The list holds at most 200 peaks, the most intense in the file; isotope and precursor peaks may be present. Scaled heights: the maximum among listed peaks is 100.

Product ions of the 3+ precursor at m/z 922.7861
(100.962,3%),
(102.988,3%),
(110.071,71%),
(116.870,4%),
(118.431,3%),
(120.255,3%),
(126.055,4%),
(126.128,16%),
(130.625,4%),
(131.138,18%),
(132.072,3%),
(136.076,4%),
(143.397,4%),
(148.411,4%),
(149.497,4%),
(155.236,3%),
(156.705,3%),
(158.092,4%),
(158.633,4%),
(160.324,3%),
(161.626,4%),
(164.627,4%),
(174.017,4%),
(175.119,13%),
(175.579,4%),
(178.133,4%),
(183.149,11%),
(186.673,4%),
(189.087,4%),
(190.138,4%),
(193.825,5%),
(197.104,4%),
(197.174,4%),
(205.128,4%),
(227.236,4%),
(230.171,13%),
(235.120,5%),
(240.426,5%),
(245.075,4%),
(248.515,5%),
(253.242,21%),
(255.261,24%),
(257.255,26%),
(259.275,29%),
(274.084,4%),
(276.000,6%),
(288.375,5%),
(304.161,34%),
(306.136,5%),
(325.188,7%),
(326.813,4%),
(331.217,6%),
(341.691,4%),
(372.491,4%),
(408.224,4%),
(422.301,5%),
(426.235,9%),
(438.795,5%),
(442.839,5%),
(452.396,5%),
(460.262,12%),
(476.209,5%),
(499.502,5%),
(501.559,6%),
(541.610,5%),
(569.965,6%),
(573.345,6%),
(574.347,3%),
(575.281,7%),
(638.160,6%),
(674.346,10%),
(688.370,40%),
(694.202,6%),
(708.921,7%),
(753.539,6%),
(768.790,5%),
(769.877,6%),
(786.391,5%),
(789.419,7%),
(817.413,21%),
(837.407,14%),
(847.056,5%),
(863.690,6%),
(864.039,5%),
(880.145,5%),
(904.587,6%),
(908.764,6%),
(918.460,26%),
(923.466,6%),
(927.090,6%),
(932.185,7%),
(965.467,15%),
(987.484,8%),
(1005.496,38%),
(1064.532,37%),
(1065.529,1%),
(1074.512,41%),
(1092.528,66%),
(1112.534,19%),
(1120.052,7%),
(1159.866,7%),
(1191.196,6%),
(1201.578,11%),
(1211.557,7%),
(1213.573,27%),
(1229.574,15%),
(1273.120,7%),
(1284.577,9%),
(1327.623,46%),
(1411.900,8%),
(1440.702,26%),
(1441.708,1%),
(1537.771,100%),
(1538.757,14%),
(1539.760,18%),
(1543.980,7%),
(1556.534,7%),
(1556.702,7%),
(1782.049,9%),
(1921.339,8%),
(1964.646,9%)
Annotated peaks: 175.119 is y1 +R, 304.161 is y2 +E, 476.209 is y4 +GD, 575.281 is y5 +V, 674.346 is y6 +V, 837.407 is y7 +Y, 965.467 is y8 +Q, 1112.534 is y9 +F, 1213.573 is y10 +T, 1327.623 is y11 +N, 1440.702 is y12 +L, 1537.771 is y13 +P, 331.217 is b1 +(tmt)-T, 460.262 is b2 +E, 573.345 is b3 +L, 688.370 is b4 +D, 817.413 is b5 +E, 918.460 is b6 +T, 1005.496 is b7 +S, 1092.528 is b8 +S, 1229.574 is b9 +H, 158.092 is y1-17, 987.484 is b7-18, 1074.512 is b8-18, 1211.557 is b9-18, 789.419 is a5, 1064.532 is a8, 189.087 is int. TS, 235.120 is int. HP, 245.075 is int. DE, 325.188 is int. PLN, 426.235 is int. PLNT, 110.071 is imm(H), 136.076 is imm(Y), 230.171 is cleaved tag, 126.128 is reporter, 131.138 is reporter, 574.347 is b3 isotope, 1065.529 is a8 isotope, 1441.708 is y12 isotope
Likeliest peptide: (tmt)-TELDETSSHPLNTFQYVVGDER
Confidence: very strong, 99%
Modified residues: a TMT 6/10/11-plex tag on the N-terminus | Elemental formula: C117[13C]4H185N30[15N]O43 | Theoretical neutral mass: 2765.3347 Da | Matched intensity: 60% | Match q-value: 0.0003 | Protein: Collagen, type VI, alpha (MGAL_10B022863, A0A8B6H779) | Residues the ladder does not order: G19-D20

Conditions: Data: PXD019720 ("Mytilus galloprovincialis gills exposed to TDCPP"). Taxon: Mytilus galloprovincialis. Experimental condition: run type: fraction series; material: gills; mixed conditions: control, solvent control (acetone) and TDCPP 10 µg/L at 7 and 28 days; extract: high pH reversed-phase peptide fraction; fraction: fraction 4. The proteins had been digested by trypsin. Which instrument? LTQ Orbitrap Elite.